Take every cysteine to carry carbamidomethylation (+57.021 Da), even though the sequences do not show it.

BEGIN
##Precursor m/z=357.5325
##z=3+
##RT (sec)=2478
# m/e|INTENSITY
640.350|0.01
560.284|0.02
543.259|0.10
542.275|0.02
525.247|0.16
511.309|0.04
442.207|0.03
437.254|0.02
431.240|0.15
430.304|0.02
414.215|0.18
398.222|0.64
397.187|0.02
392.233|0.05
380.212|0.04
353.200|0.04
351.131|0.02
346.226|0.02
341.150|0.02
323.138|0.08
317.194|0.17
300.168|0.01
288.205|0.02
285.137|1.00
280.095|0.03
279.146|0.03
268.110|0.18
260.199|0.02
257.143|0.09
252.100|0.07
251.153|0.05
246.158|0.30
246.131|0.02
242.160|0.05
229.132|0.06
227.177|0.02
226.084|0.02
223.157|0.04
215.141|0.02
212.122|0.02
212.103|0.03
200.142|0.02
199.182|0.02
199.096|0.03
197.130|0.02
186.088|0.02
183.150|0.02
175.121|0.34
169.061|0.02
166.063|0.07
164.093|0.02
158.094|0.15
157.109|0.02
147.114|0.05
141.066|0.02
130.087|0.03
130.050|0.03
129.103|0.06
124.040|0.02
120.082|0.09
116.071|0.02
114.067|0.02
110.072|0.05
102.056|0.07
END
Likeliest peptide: FHILENAAR, confident
Elemental formula: C48H75N15O13; Theoretical neutral mass: 1069.5669 Da; Mass error: +8.2 ppm; Measured neutral mass: 1069.576 Da
Peak identities: 102.056 -> imm(E), 110.072 -> imm(H), 120.082 -> imm(F), 157.109 -> y1-H2O, 158.094 -> y1-NH3, 175.121 -> y1, 186.088 -> int(NA), 199.182 -> int(IL-CO), 223.157 -> int(HI-CO), 227.177 -> int(IL), 229.132 -> y2-NH3, 246.158 -> y2, 251.153 -> int(HI), 257.143 -> a2, 285.137 -> b2, 300.168 -> y3-NH3, 317.194 -> y3, 380.212 -> b3-H2O, 398.222 -> b3, 414.215 -> y4-NH3, 431.240 -> y4, 511.309 -> b4, 542.275 -> y5-H2O, 543.259 -> y5-NH3, 560.284 -> y5, 640.350 -> b5

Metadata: Protease used: trypsin. Acquired on Orbitrap Fusion Lumos with HCD.